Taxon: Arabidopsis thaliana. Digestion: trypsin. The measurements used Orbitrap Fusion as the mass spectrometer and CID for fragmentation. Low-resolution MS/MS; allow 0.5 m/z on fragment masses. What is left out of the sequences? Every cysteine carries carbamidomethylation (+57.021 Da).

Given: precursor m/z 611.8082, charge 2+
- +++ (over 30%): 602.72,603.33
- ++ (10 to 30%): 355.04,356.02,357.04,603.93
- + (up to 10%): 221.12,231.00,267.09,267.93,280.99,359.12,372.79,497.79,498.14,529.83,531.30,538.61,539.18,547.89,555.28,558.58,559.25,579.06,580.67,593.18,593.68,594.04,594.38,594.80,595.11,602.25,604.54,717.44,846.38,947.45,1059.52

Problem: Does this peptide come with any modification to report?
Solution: Negative.

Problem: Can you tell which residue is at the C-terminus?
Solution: K, that is, lysine.

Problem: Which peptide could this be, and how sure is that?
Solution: QFTEGERVEK 0.99

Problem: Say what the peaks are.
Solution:
y4 531.30
y6 717.44
y9 2+ 547.89
p-H2O 2+ 602.72

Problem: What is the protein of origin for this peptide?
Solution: Nuclear pore complex protein NUP98A (NUP98A, Q8RY25), residues 985 to 994 (not unique: other genes encoding it, 2).